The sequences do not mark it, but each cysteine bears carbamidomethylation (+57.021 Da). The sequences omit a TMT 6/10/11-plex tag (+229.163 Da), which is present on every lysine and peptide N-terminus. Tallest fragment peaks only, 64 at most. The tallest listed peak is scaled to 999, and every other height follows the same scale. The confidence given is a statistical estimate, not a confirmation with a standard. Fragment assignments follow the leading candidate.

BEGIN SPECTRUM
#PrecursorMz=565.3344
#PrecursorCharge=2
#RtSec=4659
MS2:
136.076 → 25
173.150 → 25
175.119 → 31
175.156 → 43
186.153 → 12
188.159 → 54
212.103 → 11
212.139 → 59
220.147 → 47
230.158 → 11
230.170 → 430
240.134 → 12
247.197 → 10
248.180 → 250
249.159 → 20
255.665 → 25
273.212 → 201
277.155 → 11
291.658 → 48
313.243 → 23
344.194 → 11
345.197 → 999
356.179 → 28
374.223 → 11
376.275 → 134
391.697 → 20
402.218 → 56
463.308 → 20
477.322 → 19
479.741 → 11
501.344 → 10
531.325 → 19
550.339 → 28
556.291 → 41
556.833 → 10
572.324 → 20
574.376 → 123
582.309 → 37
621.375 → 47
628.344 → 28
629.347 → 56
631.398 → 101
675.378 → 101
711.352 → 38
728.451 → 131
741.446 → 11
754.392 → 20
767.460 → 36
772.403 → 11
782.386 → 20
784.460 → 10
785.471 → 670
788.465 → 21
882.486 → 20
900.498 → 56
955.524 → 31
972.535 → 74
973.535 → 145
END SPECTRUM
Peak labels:
376.275: y1
477.322: y2
574.376: y3
631.398: y4
728.451: y5
785.471: y6
345.197: b1
402.218: b2
556.291: b4
754.392: b6
767.460: y6-H2O
374.223: a2
212.103: int. GPG
230.170: whole tag
Peptide: N[+0.9840]GPGPTK
Match confidence: almost certain, 99%
Modifications: deamidation on N1
Molecular formula: C44[13C]8H86N10[15N]2O15
Theoretical neutral mass: 1128.6545 Da
Intensity explained: 61%
Backbone bonds with an ion: 6 of 6
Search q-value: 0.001
Protein: Fibronectin (FN1, P02751)
Residues: 1671-1677
Precursor neutral mass: 1128.654 Da
Order not fixed by the main ion series: none

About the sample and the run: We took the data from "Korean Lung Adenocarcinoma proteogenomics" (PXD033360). Origin (species): Homo sapiens. Conditions of this sample: material: lung tissue; clinical group: never-smoker lung adenocarcinoma without EGFR or ALK alteration; extract: tryptic peptides, high-pH reversed-phase fraction, global proteome; fraction: 6. The protein sample was treated with trypsin for digestion. Mass spectrometer Q Exactive, fragmentation HCD.